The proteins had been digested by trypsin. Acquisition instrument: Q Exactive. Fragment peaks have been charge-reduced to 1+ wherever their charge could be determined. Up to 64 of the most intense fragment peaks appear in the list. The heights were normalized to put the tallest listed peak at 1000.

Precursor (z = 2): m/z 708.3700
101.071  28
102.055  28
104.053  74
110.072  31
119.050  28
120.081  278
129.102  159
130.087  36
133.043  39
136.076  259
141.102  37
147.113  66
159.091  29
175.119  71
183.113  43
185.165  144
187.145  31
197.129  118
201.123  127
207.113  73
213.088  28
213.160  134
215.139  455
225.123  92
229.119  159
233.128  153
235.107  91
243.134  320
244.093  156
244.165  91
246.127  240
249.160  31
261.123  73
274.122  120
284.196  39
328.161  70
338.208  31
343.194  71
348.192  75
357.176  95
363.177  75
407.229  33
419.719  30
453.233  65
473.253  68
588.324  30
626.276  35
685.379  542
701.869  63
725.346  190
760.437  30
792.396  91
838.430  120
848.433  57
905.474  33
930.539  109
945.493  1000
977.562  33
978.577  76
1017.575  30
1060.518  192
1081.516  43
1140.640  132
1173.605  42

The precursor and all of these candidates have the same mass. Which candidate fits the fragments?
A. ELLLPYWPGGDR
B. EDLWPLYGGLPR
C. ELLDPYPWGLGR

(C)

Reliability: 99%
Matched peaks: 175.119 y1 | 588.324 y5 | 685.379 y6 | 343.194 y6^2 | 848.433 y7 | 945.493 y8 | 473.253 y8^2 | 1060.518 y9 | 1173.605 y10 | 243.134 b2 | 225.123 b2-H2O | 338.208 b3-H2O | 453.233 b4-H2O | 102.055 a1 | 215.139 a2 | 201.123 LD-CO internal | 213.088 DP internal | 229.119 LD internal | 233.128 PY-CO internal | 261.123 PY internal | 136.076 imm Y | 159.091 imm W